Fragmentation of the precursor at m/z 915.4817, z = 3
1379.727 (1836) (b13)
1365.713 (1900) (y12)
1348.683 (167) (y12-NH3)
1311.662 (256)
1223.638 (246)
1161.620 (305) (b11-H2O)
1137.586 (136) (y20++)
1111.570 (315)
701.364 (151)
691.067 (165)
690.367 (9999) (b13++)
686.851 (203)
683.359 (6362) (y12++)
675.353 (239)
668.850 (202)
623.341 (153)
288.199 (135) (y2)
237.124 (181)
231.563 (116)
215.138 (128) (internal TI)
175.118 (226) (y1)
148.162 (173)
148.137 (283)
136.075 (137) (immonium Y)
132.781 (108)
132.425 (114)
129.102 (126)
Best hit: QGSVVSSRIQHLSTIDYVEDGKGIR
Match probability: 0.60

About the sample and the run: Species sampled: Homo sapiens. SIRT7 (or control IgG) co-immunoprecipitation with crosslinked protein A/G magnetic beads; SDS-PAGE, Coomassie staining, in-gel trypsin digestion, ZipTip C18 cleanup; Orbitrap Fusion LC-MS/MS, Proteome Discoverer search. The sample: strain: HaCaT; material: keratinocyte cell lysate; medium: DMEM with 10% fetal bovine serum. The proteins had been digested by trypsin. Peptides were fragmented with HCD and the spectra were recorded on Orbitrap Fusion.